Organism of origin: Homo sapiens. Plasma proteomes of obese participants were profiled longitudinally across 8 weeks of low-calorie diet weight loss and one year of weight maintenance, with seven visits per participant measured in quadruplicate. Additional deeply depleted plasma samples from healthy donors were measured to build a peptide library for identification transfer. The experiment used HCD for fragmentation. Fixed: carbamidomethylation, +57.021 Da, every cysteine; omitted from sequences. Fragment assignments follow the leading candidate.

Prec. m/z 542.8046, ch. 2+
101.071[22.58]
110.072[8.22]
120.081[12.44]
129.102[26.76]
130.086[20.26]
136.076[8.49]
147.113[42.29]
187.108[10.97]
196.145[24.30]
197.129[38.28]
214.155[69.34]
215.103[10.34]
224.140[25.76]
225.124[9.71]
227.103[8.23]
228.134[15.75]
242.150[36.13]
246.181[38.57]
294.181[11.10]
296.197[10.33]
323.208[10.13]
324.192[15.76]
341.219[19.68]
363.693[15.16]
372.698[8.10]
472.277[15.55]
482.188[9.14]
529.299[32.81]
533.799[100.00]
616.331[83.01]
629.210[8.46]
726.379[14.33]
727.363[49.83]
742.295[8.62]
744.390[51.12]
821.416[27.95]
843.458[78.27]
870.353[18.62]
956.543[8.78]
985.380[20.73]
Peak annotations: 147.113 (y1) | 246.181 (y2) | 472.277 (y4) | 529.299 (y5) | 616.331 (y6) | 744.390 (y7) | 372.698 (y7(2+)) | 843.458 (y8) | 956.543 (y9) | 242.150 (b2) | 341.219 (b3) | 129.102 (y1-18) | 130.086 (y1-17) | 726.379 (y7-18) | 727.363 (y7-17) | 363.693 (y7-18(2+)) | 224.140 (b2-18) | 225.124 (b2-17) | 323.208 (b3-18) | 324.192 (b3-17) | 821.416 (b8-18) | 101.071 (a1) | 214.155 (a2) | 533.799 (parent-18(2+)) | 227.103 (internal-PE) | 228.134 (internal-VQ)
Peptide call: QLVQSGPEVK, 99%
Mods: none; Monoisotopic mass: 1083.5924 Da; Precursor error: +2.0 ppm; Intensity explained: 81%; Neutral mass: 1083.595 Da; Residues whose order the peaks leave open: P7-E8